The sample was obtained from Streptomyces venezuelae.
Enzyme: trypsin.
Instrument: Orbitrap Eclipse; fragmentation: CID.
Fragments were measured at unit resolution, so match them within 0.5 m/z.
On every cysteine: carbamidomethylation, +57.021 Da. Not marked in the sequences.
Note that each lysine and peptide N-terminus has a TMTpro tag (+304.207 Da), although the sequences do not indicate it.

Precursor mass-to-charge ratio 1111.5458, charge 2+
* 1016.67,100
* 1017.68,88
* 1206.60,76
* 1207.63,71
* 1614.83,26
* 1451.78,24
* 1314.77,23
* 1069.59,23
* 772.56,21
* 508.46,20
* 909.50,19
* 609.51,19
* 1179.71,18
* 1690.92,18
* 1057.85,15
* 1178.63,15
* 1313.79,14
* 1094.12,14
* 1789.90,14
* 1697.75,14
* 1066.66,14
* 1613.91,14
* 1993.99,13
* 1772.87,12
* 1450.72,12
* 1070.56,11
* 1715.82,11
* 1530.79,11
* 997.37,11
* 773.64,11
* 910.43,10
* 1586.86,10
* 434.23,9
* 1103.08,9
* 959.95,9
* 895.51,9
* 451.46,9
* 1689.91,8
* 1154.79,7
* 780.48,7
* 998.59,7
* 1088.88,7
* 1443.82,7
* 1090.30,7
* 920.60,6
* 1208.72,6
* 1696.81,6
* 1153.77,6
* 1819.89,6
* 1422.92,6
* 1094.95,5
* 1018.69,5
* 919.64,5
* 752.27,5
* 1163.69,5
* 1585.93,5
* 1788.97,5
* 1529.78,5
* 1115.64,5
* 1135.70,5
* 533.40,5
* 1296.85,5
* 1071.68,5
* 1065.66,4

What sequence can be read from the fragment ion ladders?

The neutral mass of the precursor (m/z 1111.5458, 2+) is 2221.077 Da.

y series | from C-terminus | start H2O + H+ (19.018):
y1 451.46: +432.44 = K(+304.21)
y2 508.46: +57.00 = G
y3 609.51: +101.05 = T
y4 772.56: +163.05 = Y
y5 919.64: +147.08 = F
y6 1016.67: +97.03 = P
y7 1153.77: +137.10 = H
y8 1313.79: +160.02 = C(+57.02)
y10 1529.78: +215.99 = possibly D + T, or E + S
y11 1689.91: +160.13 = C(+57.02)
y12 1788.97: +99.06 = V
Difference between MH+ and the last y ion: 433.11 = E with the terminal +304.21

Reading the b ions from the N-terminus, with a proton (1.007) as the start:
b1 434.23: +433.22 = E with the terminal +304.21
b2 533.40: +99.17 = V
b4 780.48: +247.08 = possibly C(+57.02) + S
b5 909.50: +129.02 = E
b6 1069.59: +160.09 = C(+57.02)
b7 1206.60: +137.01 = H
b9 1450.72: +244.12 = possibly D + E, or F + P, or L/I + M, or M(+15.99) + P
b10 1613.91: +163.19 = Y
The last b ion falls 590.16 short of MH+ minus water, which corresponds to an unassigned stretch

b 780.48 plus y 1529.78 differs from the neutral mass plus two protons by 87.17 = S

The matched peptide reads EVCSECHPFYTGK and has a calculated mass of 2221.079 Da.

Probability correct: 0.99
Peak labels:
451.46 → y1
508.46 → y2
609.51 → y3
772.56 → y4
919.64 → y5
1016.67 → y6
1153.77 → y7
1313.79 → y8
1529.78 → y10
1689.91 → y11
1788.97 → y12
434.23 → b1
533.40 → b2
780.48 → b4
909.50 → b5
1069.59 → b6
1206.60 → b7
1450.72 → b9
1613.91 → b10
1135.70 → y7-18
1296.85 → y8-17
1696.81 → b11-18
1178.63 → a7
773.64 → y4 13C
910.43 → b5 13C
1070.56 → b6 13C
1207.63 → b7 13C